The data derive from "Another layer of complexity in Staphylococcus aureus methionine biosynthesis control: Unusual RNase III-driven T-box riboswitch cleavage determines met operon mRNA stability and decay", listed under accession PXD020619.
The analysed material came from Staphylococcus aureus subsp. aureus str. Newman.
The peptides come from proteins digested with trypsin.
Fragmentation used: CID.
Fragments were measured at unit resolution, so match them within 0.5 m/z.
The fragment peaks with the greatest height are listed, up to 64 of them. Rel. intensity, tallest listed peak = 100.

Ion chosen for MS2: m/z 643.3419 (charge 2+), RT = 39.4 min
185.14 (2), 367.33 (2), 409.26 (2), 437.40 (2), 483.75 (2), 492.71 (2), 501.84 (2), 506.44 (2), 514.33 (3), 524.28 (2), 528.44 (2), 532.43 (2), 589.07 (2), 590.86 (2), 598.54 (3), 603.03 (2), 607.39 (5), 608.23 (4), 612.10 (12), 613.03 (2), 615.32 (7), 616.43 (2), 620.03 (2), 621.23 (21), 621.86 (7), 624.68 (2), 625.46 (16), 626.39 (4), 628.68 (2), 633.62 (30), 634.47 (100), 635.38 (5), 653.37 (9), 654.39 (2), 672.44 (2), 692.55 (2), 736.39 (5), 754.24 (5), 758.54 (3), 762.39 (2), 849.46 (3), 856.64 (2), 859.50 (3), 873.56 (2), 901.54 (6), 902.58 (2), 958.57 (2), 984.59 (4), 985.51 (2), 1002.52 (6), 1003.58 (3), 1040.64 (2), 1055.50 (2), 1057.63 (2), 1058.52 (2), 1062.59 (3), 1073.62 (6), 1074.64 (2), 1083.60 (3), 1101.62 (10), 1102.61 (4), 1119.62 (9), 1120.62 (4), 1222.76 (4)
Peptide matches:
- R[Label:13C(6)15N(4)]GGGVSETFTVR[Label:13C(6)15N(4)], probability 99%
Theoretical neutral mass: 1284.6689 Da
Matched intensity: 56%
Bond coverage: 8 of 11
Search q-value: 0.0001
Neutral mass: 1284.669 Da
Order not shown by the fragments: G3-V5, T8-F9
Annotation:
185.14 2 y1
367.33 2 n/a
409.26 2 n/a
437.40 2 n/a
483.75 2 n/a
492.71 2 n/a
501.84 2 n/a
506.44 2 n/a
514.33 3 y4-18
524.28 2 b6
528.44 2 n/a
532.43 2 n/a
589.07 2 n/a
590.86 2 n/a
598.54 3 n/a
603.03 2 n/a
607.39 5 n/a
608.23 4 n/a
612.10 12 n/a
613.03 2 n/a
615.32 7 y5-18
616.43 2 n/a
620.03 2 n/a
621.23 21 n/a
621.86 7 n/a
624.68 2 n/a
625.46 16 a7
626.39 4 n/a
628.68 2 n/a
633.62 30 n/a
634.47 100 prec-18^2
635.38 5 n/a
653.37 9 b7
654.39 2 b7 isotope
672.44 2 n/a
692.55 2 n/a
736.39 5 b8-18
754.24 5 n/a
758.54 3 n/a
762.39 2 y6
849.46 3 y7
856.64 2 n/a
859.50 3 n/a
873.56 2 a9
901.54 6 b9
902.58 2 b9 isotope
958.57 2 n/a
984.59 4 b10-18
985.51 2 n/a
1002.52 6 b10
1003.58 3 b10 isotope
1040.64 2 n/a
1055.50 2 n/a
1057.63 2 n/a
1058.52 2 n/a
1062.59 3 y10
1073.62 6 a11
1074.64 2 n/a
1083.60 3 b11-18
1101.62 10 b11
1102.61 4 n/a
1119.62 9 y11
1120.62 4 y11 isotope
1222.76 4 n/a